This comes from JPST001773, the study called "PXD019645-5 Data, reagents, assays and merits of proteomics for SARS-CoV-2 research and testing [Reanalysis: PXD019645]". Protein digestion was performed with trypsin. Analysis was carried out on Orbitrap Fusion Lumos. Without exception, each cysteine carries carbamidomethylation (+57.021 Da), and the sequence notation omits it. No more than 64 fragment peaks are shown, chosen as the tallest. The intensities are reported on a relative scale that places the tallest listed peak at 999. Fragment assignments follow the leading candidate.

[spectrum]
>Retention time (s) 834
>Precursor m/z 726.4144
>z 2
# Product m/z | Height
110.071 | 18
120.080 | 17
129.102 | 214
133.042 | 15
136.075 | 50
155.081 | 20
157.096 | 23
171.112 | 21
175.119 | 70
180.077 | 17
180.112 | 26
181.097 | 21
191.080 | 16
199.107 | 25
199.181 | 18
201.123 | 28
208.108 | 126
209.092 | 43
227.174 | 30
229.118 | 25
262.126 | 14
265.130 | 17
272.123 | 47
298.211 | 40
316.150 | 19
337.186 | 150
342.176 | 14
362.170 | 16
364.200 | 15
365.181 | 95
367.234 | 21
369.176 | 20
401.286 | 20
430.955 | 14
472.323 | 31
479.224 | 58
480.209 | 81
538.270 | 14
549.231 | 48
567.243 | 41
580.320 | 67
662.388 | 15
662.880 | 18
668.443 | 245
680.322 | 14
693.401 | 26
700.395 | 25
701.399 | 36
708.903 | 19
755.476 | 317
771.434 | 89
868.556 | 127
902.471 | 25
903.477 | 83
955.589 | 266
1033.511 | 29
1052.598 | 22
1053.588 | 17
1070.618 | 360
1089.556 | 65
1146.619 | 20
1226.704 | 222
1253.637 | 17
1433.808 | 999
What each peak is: 175.119 (y1); 401.286 (y3); 472.323 (y4); 668.443 (y6); 755.476 (y7); 868.556 (y8); 955.589 (y9); 1070.618 (y10); 1226.704 (y12); 662.388 (y13^2); 1052.598 (y10-18); 1053.588 (y10-17); 208.108 (b2-18); 209.092 (b2-17); 265.130 (b3-18); 364.200 (b4-18); 365.181 (b4-17); 479.224 (b5-18); 480.209 (b5-17); 567.243 (b6-17); 680.322 (b7-17); 1146.619 (b12-18); 129.102 (internal GV-28); 155.081 (internal PG); 157.096 (internal GV); 171.112 (internal VA); 199.181 (internal LL-28); 201.123 (internal SL); 227.174 (internal LL); 272.123 (internal GVD); 298.211 (internal ALL); 316.150 (internal DSL); 369.176 (internal PGVD)
Ranking:
1) QPGVDSLSPVALLR - 99%
Error: -0.1 ppm | Backbone bonds with an ion: 10 of 13 | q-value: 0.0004 | Measured neutral mass: 1450.814 Da | Stretches of unproven order: G3-V4, P9-V10